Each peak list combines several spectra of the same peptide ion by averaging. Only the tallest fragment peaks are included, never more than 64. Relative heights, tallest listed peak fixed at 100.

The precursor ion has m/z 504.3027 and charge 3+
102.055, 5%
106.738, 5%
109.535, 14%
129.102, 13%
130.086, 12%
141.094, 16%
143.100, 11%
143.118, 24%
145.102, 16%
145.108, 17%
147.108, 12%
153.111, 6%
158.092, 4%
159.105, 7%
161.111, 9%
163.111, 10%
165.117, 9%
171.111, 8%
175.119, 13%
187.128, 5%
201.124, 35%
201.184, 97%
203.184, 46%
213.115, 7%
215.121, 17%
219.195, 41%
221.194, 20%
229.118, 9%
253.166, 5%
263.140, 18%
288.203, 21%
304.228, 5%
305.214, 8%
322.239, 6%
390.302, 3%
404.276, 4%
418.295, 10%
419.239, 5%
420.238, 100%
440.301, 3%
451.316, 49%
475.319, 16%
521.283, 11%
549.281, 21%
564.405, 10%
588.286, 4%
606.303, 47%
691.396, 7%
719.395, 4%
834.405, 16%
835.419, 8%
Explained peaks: immonium E (102.06), tag ion (305.21), b1 (420.24), y1 (451.32), a2 (521.28), b2 (549.28), y2 (564.41), b3-H2O (588.29), b3 (606.30), a4 (691.40), b4 (719.40), b5 (834.41), b5 13C (835.42)
Sequences that fit:
1. (+304.21)-DEGIDLLK(+304.21)	0.99
Bonds covered: 7 of 7
Residues the ladder does not order: none

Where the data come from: The sample was prepared from Arabidopsis thaliana. The fragmentation method was HCD.